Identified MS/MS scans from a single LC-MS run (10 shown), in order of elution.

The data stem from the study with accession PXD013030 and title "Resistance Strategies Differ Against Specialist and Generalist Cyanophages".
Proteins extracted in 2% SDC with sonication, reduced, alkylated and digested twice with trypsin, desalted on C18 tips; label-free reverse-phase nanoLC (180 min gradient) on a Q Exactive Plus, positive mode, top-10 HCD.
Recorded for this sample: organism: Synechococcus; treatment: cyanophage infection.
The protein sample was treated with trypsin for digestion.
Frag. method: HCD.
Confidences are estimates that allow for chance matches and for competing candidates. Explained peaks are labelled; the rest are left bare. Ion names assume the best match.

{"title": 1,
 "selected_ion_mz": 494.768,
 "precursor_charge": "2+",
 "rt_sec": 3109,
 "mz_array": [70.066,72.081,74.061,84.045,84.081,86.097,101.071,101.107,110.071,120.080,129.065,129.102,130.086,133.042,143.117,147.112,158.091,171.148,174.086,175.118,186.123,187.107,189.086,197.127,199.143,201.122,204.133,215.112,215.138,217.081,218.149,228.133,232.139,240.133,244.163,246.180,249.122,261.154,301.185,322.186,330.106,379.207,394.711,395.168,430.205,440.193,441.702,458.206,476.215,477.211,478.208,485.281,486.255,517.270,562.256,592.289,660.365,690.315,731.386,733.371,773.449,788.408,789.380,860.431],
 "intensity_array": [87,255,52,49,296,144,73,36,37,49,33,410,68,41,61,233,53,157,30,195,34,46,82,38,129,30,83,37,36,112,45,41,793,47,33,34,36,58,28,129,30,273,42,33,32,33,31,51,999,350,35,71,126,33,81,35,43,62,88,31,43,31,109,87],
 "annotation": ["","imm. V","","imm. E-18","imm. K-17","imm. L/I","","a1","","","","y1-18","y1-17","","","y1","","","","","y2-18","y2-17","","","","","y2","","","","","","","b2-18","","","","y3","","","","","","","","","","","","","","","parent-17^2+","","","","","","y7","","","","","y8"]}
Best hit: KEIEEVGGK
Probability correct: 0.99

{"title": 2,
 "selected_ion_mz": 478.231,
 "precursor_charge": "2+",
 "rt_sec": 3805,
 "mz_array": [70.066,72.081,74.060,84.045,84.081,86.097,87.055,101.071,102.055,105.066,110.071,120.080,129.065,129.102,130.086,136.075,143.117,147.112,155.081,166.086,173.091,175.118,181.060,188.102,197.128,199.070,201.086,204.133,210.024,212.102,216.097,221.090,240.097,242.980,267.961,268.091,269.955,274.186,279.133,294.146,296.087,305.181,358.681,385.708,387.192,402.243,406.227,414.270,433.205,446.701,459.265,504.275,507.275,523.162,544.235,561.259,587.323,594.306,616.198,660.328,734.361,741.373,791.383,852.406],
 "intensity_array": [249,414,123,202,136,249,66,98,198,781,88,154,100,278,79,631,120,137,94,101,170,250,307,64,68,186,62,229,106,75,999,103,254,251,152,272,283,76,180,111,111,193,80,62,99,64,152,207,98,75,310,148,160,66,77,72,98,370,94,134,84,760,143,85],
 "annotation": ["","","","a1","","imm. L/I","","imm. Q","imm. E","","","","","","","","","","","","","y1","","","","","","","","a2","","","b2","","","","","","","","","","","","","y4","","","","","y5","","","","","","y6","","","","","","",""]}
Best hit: [Gln->pyro-Glu]-QQEQGGGIR
Probability correct: 0.90

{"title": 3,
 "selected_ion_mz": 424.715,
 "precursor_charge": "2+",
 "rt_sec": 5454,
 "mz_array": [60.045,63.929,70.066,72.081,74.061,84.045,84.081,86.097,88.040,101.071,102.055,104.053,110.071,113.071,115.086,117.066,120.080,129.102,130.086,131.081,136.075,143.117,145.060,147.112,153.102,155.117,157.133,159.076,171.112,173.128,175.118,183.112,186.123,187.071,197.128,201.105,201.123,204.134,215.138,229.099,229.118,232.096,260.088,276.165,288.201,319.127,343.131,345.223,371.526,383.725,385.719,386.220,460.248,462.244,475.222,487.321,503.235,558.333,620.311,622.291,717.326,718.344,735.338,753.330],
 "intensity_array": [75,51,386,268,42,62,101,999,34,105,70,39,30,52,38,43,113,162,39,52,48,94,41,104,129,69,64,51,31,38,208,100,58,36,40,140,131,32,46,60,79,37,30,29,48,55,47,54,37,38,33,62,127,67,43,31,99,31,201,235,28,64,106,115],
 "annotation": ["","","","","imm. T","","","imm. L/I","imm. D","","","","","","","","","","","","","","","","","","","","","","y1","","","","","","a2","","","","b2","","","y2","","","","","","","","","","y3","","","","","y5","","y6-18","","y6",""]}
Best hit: LDGTWTR
Probability correct: 0.95

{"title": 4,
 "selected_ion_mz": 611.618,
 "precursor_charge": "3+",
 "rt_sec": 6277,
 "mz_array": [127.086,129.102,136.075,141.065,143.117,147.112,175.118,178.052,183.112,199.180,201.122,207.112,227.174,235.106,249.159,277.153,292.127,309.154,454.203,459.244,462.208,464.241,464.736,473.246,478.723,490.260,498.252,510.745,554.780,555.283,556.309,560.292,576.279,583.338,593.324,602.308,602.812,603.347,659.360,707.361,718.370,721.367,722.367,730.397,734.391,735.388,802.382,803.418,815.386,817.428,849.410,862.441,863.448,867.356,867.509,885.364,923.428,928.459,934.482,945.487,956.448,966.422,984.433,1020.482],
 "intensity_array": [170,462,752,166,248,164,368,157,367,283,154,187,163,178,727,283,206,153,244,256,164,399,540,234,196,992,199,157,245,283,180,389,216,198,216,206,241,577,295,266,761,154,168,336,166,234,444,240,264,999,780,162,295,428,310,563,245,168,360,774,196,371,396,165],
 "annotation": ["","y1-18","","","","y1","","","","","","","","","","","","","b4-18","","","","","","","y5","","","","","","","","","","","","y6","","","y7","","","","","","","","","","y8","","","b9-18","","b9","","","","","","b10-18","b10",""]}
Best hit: EGERPGSDGVMDIGASQK
Probability correct: 0.90
Another precursor seems to contribute: LYQSATVHFR, 2+, precursor 611.32. Ions: 175.12 (y1), 277.15 (b2), 459.24 (y3), 659.36 (y5), 730.40 (y6), 817.43 (y7), 945.49 (y8)

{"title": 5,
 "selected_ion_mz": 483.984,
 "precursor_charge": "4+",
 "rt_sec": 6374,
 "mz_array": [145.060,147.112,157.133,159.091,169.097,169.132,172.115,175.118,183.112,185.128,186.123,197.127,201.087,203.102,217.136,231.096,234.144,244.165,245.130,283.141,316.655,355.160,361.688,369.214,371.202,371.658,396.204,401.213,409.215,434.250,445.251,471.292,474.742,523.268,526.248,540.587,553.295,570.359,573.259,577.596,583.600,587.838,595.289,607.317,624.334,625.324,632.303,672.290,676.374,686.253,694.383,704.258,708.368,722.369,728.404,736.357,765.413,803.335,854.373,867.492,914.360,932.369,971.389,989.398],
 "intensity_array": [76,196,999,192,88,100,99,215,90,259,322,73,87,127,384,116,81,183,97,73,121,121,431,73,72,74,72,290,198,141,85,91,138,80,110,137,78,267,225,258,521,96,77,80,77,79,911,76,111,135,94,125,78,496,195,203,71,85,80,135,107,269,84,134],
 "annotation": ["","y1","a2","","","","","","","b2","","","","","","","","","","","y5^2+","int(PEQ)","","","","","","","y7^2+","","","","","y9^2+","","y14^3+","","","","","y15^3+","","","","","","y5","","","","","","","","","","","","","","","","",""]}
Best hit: AIEMGRDDLDGKPEQMK
Probability correct: 0.90

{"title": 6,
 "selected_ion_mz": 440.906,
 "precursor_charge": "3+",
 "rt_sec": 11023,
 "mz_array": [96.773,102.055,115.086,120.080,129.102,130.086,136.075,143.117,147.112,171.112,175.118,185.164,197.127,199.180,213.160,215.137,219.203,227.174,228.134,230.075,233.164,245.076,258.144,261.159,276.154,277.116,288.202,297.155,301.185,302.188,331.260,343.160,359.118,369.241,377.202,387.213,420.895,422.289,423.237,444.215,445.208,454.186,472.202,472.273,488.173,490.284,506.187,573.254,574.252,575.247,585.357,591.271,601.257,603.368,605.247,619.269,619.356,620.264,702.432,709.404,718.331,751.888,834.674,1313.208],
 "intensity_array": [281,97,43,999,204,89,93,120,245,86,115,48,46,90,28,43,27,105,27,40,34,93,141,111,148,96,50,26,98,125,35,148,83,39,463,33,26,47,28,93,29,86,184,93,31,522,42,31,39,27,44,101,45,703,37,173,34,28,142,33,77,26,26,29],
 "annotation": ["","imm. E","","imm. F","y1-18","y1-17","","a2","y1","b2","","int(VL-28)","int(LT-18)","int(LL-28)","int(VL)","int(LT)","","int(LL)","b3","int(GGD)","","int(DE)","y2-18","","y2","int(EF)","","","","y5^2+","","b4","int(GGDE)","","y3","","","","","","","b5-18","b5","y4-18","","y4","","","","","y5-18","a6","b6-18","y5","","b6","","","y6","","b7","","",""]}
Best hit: LGGDEFVLLTEK
Probability correct: 0.99

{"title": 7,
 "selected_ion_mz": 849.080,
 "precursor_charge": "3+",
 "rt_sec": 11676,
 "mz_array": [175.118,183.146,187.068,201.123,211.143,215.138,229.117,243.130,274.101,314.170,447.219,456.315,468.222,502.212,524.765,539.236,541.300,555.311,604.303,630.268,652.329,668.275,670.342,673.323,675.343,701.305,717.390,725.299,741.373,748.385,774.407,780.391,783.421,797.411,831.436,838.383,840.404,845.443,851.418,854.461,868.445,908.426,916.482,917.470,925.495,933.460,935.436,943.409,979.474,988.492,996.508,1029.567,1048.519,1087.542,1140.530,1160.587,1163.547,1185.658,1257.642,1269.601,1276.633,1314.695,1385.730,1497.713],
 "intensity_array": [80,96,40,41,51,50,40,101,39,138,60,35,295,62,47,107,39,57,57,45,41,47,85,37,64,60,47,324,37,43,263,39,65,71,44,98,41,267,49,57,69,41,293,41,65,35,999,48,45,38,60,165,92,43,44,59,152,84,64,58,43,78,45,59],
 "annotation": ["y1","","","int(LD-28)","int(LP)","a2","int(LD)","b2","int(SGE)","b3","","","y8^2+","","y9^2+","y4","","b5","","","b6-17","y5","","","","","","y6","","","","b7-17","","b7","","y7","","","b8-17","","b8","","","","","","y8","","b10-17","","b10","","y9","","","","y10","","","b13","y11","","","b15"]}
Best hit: IEALQNQAGASGELDLPIGEGC[Carbamidomethyl]FR
Probability correct: 0.99

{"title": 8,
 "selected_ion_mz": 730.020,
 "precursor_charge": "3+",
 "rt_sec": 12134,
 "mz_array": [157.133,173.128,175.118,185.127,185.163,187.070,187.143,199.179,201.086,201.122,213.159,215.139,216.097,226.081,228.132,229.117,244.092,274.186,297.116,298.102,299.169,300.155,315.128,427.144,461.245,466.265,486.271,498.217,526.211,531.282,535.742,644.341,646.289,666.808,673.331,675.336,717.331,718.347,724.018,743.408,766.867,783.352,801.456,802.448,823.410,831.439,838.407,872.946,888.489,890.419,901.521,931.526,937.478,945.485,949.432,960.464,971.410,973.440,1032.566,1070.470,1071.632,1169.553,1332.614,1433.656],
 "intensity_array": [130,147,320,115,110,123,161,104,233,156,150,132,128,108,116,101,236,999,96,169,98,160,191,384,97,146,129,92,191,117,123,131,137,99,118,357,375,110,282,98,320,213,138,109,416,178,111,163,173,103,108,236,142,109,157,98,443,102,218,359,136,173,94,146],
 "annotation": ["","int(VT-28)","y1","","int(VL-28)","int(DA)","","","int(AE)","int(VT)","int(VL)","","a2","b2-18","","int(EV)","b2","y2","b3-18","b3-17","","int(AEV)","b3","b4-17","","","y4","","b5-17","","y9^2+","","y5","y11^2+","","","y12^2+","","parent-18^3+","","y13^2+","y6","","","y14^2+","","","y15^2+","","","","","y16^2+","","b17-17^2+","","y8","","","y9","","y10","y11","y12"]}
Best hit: QDAEVLVTYVVGMHC[Carbamidomethyl]PDVR
Probability correct: 0.99
Another precursor seems to contribute: M[Oxidation]ALQALVGEQVTPSM[Oxidation]LNLLK, 3+, precursor 730.07. Ions: 644.34 (b6), 743.41 (b7), 931.53 (y8), 1032.57 (y9)

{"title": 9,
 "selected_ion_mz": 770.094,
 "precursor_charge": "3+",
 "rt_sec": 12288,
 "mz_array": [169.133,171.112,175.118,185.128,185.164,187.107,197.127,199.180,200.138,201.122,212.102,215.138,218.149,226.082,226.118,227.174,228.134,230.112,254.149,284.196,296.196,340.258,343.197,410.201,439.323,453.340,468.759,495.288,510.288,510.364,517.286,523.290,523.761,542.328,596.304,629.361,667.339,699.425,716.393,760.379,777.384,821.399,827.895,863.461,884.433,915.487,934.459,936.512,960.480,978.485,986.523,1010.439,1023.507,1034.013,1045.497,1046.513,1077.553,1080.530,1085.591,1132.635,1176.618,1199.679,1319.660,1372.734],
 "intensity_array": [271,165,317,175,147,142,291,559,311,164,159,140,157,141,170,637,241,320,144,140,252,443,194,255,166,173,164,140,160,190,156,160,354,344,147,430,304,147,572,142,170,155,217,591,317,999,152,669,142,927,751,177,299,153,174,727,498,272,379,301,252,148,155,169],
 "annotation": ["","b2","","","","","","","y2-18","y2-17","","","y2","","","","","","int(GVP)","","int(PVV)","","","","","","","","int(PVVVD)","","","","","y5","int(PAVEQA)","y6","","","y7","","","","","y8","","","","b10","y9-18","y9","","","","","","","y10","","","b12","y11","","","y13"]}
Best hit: LGVPAVEQAAPVVVDFSSPNIAK
Probability correct: 0.90
Another precursor seems to contribute: LLLLVAPDGVSTLAR, 2+, precursor 769.47. Ions: 175.12 (y1), 227.17 (b2), 340.26 (b3), 453.34 (b4), 915.49 (y9), 986.52 (y10), 1085.59 (y11)

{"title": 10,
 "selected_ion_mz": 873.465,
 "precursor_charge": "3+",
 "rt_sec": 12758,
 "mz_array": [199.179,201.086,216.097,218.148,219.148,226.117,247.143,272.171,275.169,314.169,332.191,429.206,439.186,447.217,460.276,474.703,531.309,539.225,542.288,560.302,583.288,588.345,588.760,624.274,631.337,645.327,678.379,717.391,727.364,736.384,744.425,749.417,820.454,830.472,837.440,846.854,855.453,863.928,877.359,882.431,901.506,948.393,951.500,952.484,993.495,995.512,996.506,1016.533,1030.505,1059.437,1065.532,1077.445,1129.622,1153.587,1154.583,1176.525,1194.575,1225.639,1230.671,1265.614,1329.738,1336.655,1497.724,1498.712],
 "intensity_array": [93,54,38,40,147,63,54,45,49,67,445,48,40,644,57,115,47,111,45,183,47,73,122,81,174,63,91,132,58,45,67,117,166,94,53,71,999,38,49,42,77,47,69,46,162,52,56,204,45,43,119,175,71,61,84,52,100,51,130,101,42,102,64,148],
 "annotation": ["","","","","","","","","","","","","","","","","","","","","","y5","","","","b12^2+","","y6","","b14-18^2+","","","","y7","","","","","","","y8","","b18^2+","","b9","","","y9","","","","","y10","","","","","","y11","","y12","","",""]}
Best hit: IHTIEANVDPQAVTLDAIESNIVR
Probability correct: 0.90